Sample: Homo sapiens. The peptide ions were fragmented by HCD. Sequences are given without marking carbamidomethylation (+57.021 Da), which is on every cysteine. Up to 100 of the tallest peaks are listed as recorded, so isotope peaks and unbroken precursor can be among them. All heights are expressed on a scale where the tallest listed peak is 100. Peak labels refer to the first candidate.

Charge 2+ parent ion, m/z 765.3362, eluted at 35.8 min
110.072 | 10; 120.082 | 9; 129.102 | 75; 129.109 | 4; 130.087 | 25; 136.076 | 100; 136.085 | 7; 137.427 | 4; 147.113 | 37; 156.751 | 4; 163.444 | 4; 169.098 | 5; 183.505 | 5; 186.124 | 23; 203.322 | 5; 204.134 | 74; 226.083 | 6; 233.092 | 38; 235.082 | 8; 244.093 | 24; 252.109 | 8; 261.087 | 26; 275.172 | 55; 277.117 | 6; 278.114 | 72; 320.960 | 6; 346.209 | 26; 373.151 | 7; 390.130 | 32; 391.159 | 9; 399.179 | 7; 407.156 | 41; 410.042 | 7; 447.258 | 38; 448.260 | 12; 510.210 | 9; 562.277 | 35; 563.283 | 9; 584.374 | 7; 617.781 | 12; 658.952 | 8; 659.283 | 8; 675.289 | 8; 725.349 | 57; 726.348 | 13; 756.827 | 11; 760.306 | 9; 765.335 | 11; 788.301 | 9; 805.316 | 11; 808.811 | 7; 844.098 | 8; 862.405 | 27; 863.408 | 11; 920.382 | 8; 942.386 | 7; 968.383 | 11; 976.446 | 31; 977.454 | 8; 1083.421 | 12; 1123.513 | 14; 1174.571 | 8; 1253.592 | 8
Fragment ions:
y(1) +K: 147.113
y(2) +G: 204.134
y(3) +A: 275.172
y(4) +A: 346.209
y(5) +T: 447.258
y(6) +D: 562.277
y(7) +Y: 725.349
y(8) +H: 862.405
y(9) +N: 976.446
y(10) +F: 1123.513
b(2) +YN: 278.114
b(3) +E: 407.156
b(6) +FNH: 805.316
b(7) +Y: 968.383
b(8) +D: 1083.421
y(1)-H2O: 129.102
y(1)-NH3: 130.087
y(2)-H2O: 186.124
y(11)-H2O++: 617.781
y(12)-NH3++: 675.289
b(2)-NH3: 261.087
b(3)-NH3: 390.130
b(6)-NH3: 788.301
prec-NH3++: 756.827
prec++: 765.335
int NE-H2O: 226.083
int NE: 244.093
int NH: 252.109
int EF: 277.117
int NEF-H2O: 373.151
int NEF: 391.159
int FNH: 399.179
H immonium: 110.072
F immonium: 120.082
Y immonium: 136.076
y(5) M+1: 448.260
y(6) M+1: 563.283
y(7) M+1: 726.348
y(8) M+1: 863.408
y(9) M+1: 977.454
Best hit: YNEFNHYDTAAGK (very strong)
Bonds covered: 11 of 12
Protein match: Complement C1q and tumor necrosis factor-related protein 9A (C1QTNF9, P0C862)
Residues: 228-240
Organism: Homo sapiens